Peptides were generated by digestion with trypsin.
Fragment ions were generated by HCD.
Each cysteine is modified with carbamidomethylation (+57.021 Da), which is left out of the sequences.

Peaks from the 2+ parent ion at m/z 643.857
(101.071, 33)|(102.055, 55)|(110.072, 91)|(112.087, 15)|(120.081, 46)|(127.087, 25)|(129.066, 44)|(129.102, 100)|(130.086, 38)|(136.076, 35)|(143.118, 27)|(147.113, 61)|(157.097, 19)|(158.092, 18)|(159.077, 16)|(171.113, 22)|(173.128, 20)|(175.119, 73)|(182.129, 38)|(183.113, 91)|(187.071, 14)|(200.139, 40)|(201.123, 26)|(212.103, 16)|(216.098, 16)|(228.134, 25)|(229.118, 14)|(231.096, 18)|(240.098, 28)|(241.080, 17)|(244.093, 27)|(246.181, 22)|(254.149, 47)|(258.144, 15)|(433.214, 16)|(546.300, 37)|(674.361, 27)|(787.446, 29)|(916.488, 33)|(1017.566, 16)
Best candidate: LSAVEIQGNTVR
Match confidence: 0.50
Also possible: LSAVELQGNTVR, probability 0.50
The I/L forms fit the peaks equally well.
Measured neutral mass: 1285.699 Da
Fragment assignments (first sequence):
y1: 175.12
y5: 546.30
y6: 674.36
y7: 787.45
y8: 916.49
b2: 201.12
y1-NH3: 158.09
b2-H2O: 183.11
b3-H2O: 254.15
a2: 173.13
internal SAV: 258.14
Imm-Q: 101.07
Imm-E: 102.06
Imm-R-NH3: 112.09